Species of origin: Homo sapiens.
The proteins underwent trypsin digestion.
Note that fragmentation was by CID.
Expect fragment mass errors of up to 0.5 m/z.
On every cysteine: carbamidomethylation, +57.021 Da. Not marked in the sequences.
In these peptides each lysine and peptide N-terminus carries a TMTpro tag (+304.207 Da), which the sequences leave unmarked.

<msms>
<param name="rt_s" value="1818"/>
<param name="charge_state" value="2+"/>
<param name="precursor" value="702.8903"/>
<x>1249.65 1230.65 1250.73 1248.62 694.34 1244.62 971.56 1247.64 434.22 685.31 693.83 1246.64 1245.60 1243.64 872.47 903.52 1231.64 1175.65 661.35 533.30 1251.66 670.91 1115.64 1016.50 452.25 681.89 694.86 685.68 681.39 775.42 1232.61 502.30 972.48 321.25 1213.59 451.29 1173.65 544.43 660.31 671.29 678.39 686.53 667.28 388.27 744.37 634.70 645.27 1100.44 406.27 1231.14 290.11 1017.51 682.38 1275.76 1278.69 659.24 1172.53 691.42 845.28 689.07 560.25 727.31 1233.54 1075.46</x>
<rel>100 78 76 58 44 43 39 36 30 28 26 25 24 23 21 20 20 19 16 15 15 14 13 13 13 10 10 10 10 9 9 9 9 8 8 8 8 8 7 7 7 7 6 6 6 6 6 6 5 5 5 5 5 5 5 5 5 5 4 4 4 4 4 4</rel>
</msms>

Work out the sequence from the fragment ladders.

The 2+ precursor at m/z 702.8903 corresponds to a neutral mass of 1403.766 Da.

y series read C-terminus first; origin at water plus a proton (19.018):
y2 290.11: +271.09 = possibly D + R (order not shown)
y4 502.30: +212.19 = possibly D + P, or L/I + V (order not shown)
y6 744.37: +242.07 = possibly E + L/I, or N + Q (order not shown)
y7 872.47: +128.10 = Q
y8 971.56: +99.09 = V
From the last y ion to the whole peptide (MH+): 433.21 = E with the terminal +304.21

b-ion ladder, read starting at the N-terminus, from a single proton (1.007):
b1 434.22: +433.21 = E with the terminal +304.21
b2 533.30: +99.08 = V
b3 661.35: +128.05 = Q
b4 775.42: +114.07 = N
b5 903.52: +128.10 = Q
b6 1016.50: +112.98 = L/I
b7 1115.64: +99.14 = V
b8 1230.65: +115.01 = D
Last b -> MH+ - H2O (whole peptide): 156.11 = R

Match = EVQNQLVDR, mass (calc.) = 1403.769 Da. The ladders do not distinguish L from I.

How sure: 99%
Marked peaks: 290.11 y2; 502.30 y4; 744.37 y6; 872.47 y7; 971.56 y8; 434.22 b1; 533.30 b2; 661.35 b3; 775.42 b4; 903.52 b5; 1016.50 b6; 1115.64 b7; 1230.65 b8; 727.31 y6-NH3; 1213.59 b8-NH3; 406.27 a1; 694.34 precursor-H2O²⁺; 972.48 y8 isotope; 1017.51 b6 isotope